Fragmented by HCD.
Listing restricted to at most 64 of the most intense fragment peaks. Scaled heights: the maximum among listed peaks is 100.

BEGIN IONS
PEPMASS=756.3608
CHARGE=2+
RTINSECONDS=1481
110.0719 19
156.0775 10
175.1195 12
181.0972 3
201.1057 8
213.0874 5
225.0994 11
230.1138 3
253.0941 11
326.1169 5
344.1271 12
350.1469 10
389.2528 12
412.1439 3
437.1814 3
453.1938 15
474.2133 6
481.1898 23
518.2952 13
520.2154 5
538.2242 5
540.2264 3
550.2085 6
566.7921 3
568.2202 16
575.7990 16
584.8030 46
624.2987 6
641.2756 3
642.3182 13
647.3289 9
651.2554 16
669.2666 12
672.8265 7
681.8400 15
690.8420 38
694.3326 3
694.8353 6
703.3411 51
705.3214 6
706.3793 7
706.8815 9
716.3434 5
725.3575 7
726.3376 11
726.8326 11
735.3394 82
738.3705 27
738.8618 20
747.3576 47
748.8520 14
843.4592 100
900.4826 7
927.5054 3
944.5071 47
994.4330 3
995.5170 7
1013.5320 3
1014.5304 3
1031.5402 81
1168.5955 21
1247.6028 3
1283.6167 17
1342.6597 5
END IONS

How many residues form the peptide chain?
It has 13 residues.

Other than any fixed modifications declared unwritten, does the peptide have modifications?
No reportable modification.

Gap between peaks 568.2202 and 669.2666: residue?
The gap is 101.0464, which matches threonine (T), residue mass 101.0477.

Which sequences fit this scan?
MPDHSTPVEETLR (prob. 0.99)

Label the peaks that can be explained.
m/z 175.1195: y1
m/z 389.2528: y3
m/z 518.2952: y4
m/z 843.4592: y7
m/z 944.5071: y8
m/z 1031.5402: y9
m/z 1168.5955: y10
m/z 584.8030: y10(2+)
m/z 1283.6167: y11
m/z 642.3182: y11(2+)
m/z 690.8420: y12(2+)
m/z 344.1271: b3
m/z 481.1898: b4
m/z 568.2202: b5
m/z 669.2666: b6
m/z 994.4330: b9
m/z 1013.5320: y9-18
m/z 575.7990: y10-18(2+)
m/z 681.8400: y12-18(2+)
m/z 326.1169: b3-18
m/z 550.2085: b5-18
m/z 651.2554: b6-18
m/z 201.1057: a2
m/z 453.1938: a4
m/z 540.2264: a5
m/z 641.2756: a6
m/z 747.3576: precursor-18(2+)
m/z 213.0874: int PD
m/z 225.0994: int HS
m/z 253.0941: int DH
m/z 350.1469: int PDH
m/z 437.1814: int PDHS
m/z 538.2242: int PDHST
m/z 110.0719: Imm-H
m/z 1014.5304: y9-18 iso1